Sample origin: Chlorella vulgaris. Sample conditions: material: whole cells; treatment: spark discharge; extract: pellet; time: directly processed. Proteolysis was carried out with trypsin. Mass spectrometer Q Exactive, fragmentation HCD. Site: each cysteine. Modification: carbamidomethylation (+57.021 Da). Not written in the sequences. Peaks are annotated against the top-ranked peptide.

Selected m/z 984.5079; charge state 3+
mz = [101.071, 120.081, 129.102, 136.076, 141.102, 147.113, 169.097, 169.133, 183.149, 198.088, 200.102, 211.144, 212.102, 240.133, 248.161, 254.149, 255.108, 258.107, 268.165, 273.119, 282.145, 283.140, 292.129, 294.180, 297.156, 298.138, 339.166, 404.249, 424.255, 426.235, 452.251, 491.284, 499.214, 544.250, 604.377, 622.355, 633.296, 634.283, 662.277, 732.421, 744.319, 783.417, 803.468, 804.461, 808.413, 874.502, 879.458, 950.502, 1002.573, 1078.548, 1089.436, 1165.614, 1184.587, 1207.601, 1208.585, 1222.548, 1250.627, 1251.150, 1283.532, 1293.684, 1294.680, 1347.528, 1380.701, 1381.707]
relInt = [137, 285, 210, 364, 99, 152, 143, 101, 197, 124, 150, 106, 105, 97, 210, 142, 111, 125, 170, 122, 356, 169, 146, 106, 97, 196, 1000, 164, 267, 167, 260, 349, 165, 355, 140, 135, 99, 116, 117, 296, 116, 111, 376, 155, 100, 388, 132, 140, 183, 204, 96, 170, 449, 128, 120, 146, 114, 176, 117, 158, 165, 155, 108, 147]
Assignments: y1+ = 147.11 | y2+ = 248.16 | y4+ = 404.25 | y5+ = 491.28 | y6+ = 604.38 | y8+ = 732.42 | y9+ = 803.47 | y10+ = 874.50 | y11+ = 1002.57 | y12+ = 1165.61 | y14+ = 1293.68 | y26++ = 1250.63 | b3+ = 282.15 | b4+ = 339.17 | b5+ = 452.25 | y1-H2O+ = 129.10 | a3+ = 254.15 | a5+ = 424.26 | internal-PA-CO = 141.10 | internal-PA = 169.10 | internal-LP-CO = 183.15 | internal-AQ = 200.10 | internal-LP = 211.14 | internal-QE = 258.11 | internal-GLP = 268.17 | internal-YQ = 292.13 | internal-PAE = 298.14 | internal-PAEK = 426.24 | internal-PAEKPV = 622.36 | Q immonium = 101.07 | Y immonium = 136.08 | y14+ isotope = 1294.68
Match: [Gln->pyro-Glu]-QAVGLPAEKPVGEAAQEGAYQAAGAISGVTK (fairly confident)
Mods: cyclisation to pyroglutamate on the N-terminus
Molecular formula: C129H207N35O44
Monoisotopic mass: 2950.5036 Da
Mass error: -0.6 ppm
Share of listed intensity explained: 60%
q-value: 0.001